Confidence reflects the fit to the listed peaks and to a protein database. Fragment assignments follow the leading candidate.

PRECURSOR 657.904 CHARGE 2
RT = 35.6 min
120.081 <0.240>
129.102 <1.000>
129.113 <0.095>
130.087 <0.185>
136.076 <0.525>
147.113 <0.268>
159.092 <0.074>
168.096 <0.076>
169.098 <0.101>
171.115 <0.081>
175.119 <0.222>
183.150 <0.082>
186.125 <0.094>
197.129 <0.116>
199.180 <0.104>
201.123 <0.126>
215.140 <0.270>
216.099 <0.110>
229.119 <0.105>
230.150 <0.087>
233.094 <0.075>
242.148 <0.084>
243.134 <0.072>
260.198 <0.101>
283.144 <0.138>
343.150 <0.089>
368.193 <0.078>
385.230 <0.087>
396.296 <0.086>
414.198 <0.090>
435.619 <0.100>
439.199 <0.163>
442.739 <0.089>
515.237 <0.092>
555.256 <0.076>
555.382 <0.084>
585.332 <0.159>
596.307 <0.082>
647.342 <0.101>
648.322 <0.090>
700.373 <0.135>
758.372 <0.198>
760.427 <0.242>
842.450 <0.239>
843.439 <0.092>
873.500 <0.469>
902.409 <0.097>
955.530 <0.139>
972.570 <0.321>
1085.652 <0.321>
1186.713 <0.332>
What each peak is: 147.113 = y1 | 260.198 = y2 | 647.342 = y6 | 760.427 = y7 | 873.500 = y8 | 972.570 = y9 | 1085.652 = y10 | 1186.713 = y11 | 230.150 = b2 | 555.382 = b5 | 129.102 = y1-H2O | 130.087 = y1-NH3 | 955.530 = y9-NH3 | 585.332 = y11-NH3 2+ | 414.198 = int. LDNA
Rank 1: KTLVLLDNASIK (0.99)
Modified residues: none | Elemental formula: C59H107N15O18 | Calculated monoisotopic mass: 1313.7919 Da | Bonds covered: 8 of 11 | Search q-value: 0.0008 | Measured neutral mass: 1313.793 Da | Stretches of unproven order: D7-S10

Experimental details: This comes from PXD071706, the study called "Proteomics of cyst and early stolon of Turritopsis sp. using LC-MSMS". Proteomic comparison of mechanical injury-induced cysts and early stolons of the immortal jellyfish Turritopsis sp., focusing on extracellular signal sensing and translation initiation. Three biological replicates of each stage were analysed label-free. The sample: organism: Turritopsis sp; material: early stolon; treatment: mechanical injury. Proteolysis was carried out with trypsin. Fragmentation was carried out by HCD, with LTQ Orbitrap as the instrument.